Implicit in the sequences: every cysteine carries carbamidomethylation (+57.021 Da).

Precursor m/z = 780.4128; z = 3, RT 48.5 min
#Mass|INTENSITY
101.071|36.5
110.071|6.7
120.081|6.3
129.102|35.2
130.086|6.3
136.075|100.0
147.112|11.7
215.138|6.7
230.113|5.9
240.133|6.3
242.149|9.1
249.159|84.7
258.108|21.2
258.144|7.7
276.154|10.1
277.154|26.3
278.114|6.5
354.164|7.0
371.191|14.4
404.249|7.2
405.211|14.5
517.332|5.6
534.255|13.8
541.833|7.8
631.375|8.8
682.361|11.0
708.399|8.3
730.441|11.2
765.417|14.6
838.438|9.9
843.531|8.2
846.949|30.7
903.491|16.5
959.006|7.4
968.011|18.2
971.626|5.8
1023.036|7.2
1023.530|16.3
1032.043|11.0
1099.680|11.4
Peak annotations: immonium Q 101.071, y1-H2O+ 129.102, y1-NH3+ 130.086, immonium Y 136.075, y1+ 147.112, internal QE-CO 230.113, internal LQ 242.149, a2+ 249.159, internal QE 258.108, y2-H2O+ 258.144, y2+ 276.154, b2+ 277.154, internal YN 278.114, internal LQE 371.191, y3+ 404.249, b3+ 405.211, y4+ 517.332, b4+ 534.255, y9-NH3++ 541.833, y5+ 631.375, y12++ 708.399, y6+ 730.441, y13++ 765.417, y14-NH3++ 838.438, y7+ 843.531, y14++ 846.949, y15++ 903.491, y16-H2O++ 959.006, y16++ 968.011, y8+ 971.626, y17-H2O++ 1023.036, b17-H2O++ 1023.530, y17++ 1032.043, y9+ 1099.680
Ranking: {"YLQEIYNSNN(+0.98)QKIVNLKEK": "tentative, 55%", "YLQEIYNSN(+0.98)NQKIVNLKEK": "doubtful, 30%", "YLQEIYN(+0.98)SNNQKIVNLKEK": "doubtful, 10%"}
The fragments leave the site open.
Precursor neutral mass: 2338.217 Da

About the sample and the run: Taxon: Homo sapiens. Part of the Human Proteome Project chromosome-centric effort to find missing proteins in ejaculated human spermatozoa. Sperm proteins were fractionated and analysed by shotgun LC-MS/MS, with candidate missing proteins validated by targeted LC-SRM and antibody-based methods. Sample conditions: material: ejaculated spermatozoa. For digestion, trypsin was used. Fragmentation method: HCD.